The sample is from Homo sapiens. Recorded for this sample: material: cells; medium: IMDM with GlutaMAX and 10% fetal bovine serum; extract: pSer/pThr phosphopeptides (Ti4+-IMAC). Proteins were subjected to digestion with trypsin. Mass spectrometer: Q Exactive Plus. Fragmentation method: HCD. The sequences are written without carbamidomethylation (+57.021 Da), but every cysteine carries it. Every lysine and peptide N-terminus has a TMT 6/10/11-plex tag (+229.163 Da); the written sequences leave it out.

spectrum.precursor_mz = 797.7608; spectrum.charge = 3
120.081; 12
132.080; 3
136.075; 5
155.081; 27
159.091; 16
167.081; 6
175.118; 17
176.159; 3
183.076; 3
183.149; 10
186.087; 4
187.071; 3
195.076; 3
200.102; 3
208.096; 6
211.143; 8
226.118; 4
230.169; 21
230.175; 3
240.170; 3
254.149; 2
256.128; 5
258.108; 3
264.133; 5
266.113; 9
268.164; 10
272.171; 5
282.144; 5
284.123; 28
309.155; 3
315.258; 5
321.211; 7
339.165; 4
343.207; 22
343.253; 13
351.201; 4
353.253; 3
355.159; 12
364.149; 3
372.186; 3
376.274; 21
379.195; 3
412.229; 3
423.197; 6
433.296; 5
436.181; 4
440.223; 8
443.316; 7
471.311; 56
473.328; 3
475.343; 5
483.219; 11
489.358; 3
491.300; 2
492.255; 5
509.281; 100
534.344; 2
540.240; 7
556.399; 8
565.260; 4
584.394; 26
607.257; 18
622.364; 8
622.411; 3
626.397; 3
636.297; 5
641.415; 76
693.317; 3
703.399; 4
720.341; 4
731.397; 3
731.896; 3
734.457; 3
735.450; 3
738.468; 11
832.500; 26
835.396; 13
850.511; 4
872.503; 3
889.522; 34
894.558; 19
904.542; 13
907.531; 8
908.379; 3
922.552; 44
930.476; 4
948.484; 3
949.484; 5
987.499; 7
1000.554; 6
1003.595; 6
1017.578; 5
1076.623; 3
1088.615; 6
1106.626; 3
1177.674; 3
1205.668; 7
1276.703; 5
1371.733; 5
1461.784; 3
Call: LQIGPPSPGEAQGPLLPS[+79.9663]PAR
Conf.: very strong
PTMs: phosphorylation on S18; Elemental formula: C101[13C]4H173N27[15N]O33P; Calculated mass: 2390.2562 Da; Precursor mass error: +1.8 ppm; Intensity explained: 75%; Cleavages seen: 15 of 20; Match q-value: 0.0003
What each peak is:
ion	m/z
y5-H3PO4	509.281
b4	641.415
b2	471.311
b7	922.552
y9-H3PO4	889.522
internal PGE	284.123
internal GP	155.081
y8-H3PO4	832.500
b3	584.394
y3	343.207
tag ion	230.169
a7	894.558
y5	607.257
y1	175.118
b7-H2O	904.542
b1	343.253
internal PGEA	355.159
b5	738.468
internal PGEAQ	483.219
internal IGP	268.164
internal PL-CO	183.149
internal PGE-H2O	266.113
a3	556.399
internal PL	211.143
y6-H3PO4	622.364
b10	1205.668
a2	443.316
internal PGEAQG	540.240
y9	987.499
y11-H3PO4	1088.615
b11	1276.703
a1	315.258
y14-H3PO4	1371.733
y10-H3PO4	1017.578
internal PPS	282.144
internal PPS-H2O	264.133
y6	720.341
y8	930.476
internal GPPS	339.165
internal QG	186.087
internal PPSPGE	565.260
internal GEA	258.108
y7-H3PO4	735.450
internal GE	187.071
y4-H3PO4	412.229
internal AQ	200.102
internal PPSP	379.195
a10	1177.674
b13	1461.784
b9	1076.623